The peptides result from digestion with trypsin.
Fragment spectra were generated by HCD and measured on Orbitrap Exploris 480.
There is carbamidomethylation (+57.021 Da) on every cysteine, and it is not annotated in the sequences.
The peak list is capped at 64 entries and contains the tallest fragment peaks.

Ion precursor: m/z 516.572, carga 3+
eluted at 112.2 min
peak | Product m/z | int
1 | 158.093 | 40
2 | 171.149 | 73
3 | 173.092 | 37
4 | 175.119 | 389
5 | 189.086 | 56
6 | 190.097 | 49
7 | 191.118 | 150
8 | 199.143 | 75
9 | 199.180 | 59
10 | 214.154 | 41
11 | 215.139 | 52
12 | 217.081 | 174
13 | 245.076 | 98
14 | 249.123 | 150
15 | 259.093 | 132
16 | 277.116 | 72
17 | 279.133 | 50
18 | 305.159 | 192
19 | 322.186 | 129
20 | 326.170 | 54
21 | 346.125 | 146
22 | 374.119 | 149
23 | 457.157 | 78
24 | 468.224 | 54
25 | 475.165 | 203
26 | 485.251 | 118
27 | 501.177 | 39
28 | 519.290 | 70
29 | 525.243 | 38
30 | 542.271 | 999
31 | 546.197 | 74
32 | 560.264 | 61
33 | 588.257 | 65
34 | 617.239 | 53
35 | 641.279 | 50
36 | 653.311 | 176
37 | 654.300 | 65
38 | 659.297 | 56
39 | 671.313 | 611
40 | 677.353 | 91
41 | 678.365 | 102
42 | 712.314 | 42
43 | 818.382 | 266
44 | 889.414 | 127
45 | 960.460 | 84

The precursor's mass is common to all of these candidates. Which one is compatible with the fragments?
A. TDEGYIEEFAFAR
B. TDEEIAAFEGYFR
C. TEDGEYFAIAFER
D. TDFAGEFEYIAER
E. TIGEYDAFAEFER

B, sequence TDEEIAAFEGYFR.

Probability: 99%
Explained peaks:
y1 +R: 175.119
y2 +F: 322.186
y3 +Y: 485.251
y4 +G: 542.271
y5 +E: 671.313
y6 +F: 818.382
y7 +A: 889.414
y8 +A: 960.460
b2 +TD: 217.081
b3 +E: 346.125
b4 +E: 475.165
b5 +I: 588.257
b6 +A: 659.297
y1-NH3: 158.093
y2-NH3: 305.159
y3-NH3: 468.224
y4-NH3: 525.243
y5-H2O: 653.311
b4-H2O: 457.157
b6-H2O: 641.279
b7-H2O: 712.314
a2: 189.086
DE internal: 245.076
FE-CO internal: 249.123
EE internal: 259.093
FE internal: 277.116
DEE internal: 374.119